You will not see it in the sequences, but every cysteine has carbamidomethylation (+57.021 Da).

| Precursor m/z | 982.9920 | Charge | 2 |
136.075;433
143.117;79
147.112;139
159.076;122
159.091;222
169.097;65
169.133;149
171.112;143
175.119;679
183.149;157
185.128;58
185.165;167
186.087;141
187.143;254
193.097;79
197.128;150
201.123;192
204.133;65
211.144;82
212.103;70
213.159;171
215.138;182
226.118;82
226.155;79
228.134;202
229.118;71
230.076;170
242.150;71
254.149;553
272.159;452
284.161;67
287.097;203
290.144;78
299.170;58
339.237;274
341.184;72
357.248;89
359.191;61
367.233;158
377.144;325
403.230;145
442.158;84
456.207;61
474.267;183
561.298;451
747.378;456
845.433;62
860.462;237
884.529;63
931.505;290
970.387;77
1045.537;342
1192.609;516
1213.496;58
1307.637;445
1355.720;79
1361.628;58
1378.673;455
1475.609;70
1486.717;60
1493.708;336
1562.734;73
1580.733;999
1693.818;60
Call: LGTISDADFNALWSALDR
Confidence: 99%
Not ruled out: n/a
Modified residues: none
Molecular formula: C87H133N23O29
Calculated mass: 1963.9640 Da
Error: +2.8 ppm
Backbone bonds with an ion: 16 of 17
From protein: EF-hand domain-containing protein (PHATRDRAFT_55097, B7GBS5)
Stretches of unproven order: L1-G2
Annotated peaks: 175.12 (y(1)+ +R); 290.14 (y(2)+ +D); 403.23 (y(3)+ +L); 474.27 (y(4)+ +A); 561.30 (y(5)+ +S); 747.38 (y(6)+ +W); 860.46 (y(7)+ +L); 931.51 (y(8)+ +A); 1045.54 (y(9)+ +N); 1192.61 (y(10)+ +F); 1307.64 (y(11)+ +D); 1378.67 (y(12)+ +A); 1493.71 (y(13)+ +D); 1580.73 (y(14)+ +S); 1693.82 (y(15)+ +I); 171.11 (b(2)+ +LG); 272.16 (b(3)+ +T); 1562.73 (b(15)+); 254.15 (b(3)-H2O+); 367.23 (b(4)-H2O+); 143.12 (a(2)+); 159.08 (int(GT)); 185.13 (int(AL)); 186.09 (int(NA)); 187.14 (int(TI-CO)); 197.13 (int(TI-H2O)); 201.12 (int(IS)); 215.14 (int(TI)); 229.12 (int(LD)); 299.17 (int(NAL)); 359.19 (int(GTIS)); 377.14 (int(DFN)); 159.09 (W immonium)

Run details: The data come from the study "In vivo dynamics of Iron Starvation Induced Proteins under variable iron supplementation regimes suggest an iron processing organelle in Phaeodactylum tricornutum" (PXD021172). This one is from Phaeodactylum tricornutum. The sample: material: cells. Proteins were proteolysed with trypsin. Tandem mass spectra were obtained on Q Exactive Plus.